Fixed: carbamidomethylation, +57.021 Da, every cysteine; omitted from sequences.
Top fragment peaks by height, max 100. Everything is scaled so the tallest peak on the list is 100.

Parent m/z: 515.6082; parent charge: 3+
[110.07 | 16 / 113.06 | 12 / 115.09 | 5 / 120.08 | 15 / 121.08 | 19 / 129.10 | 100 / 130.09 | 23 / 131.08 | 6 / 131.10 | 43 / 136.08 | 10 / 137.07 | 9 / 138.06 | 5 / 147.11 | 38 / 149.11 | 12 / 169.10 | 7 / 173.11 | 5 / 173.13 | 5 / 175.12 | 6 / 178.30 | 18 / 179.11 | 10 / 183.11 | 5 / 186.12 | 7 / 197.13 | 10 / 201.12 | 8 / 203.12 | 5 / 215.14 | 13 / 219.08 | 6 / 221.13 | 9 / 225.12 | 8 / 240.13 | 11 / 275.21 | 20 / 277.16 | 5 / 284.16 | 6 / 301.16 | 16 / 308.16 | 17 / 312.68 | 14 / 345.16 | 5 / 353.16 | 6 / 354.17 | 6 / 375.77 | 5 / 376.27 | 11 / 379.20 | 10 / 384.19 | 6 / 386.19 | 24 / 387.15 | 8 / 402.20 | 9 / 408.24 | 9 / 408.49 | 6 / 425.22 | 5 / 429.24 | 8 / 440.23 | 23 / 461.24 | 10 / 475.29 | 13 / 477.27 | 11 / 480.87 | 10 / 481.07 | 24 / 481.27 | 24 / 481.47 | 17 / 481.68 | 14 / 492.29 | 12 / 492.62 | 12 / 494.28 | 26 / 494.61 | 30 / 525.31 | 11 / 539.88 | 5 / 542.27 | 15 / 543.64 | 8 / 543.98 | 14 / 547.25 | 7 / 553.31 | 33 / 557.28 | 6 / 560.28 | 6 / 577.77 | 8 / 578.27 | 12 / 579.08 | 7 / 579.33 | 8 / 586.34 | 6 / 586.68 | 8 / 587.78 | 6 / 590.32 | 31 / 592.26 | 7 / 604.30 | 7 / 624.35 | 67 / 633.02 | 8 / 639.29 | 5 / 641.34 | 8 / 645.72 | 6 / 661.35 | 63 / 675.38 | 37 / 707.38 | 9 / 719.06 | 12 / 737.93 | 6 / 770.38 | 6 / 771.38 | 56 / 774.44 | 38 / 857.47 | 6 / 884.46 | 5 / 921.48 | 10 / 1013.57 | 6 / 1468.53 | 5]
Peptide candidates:
1. DRPAIAM[+15.9949]IADAEKK: 99%
Mods: oxidation on M7 | Calculated mass: 1543.8028 Da | Error: -0.0 ppm | Share of listed intensity explained: 48% | Backbone bonds with an ion: 10 of 13 | Organism: Arabidopsis thaliana | Measured neutral mass: 1543.803 Da | Stretches of unproven order: R2-A4, A11-E12
Interpreted peaks:
129.10  y1-H2O
624.35  b6
661.35  y6
771.38  b7
147.11  y1
774.44  y7
553.31  b5
590.32  y5
494.61  p-CH4SO^3 M+1
494.28  p-CH4SO^3
386.19  b7^2
130.09  y1-NH3
440.23  b4
275.21  y2
312.68  b6^2
475.29  y4
525.31  a5
477.27  y13^3
921.48  y8
461.24  y8^2
707.38  b7-CH4SO
429.24  y8-CH4SO^2
387.15  internal ADAE
857.47  y8-CH4SO
277.16  b5^2
884.46  b8

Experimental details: The sample analysed here came from Arabidopsis thaliana. Spectra were acquired on Orbitrap Fusion Lumos.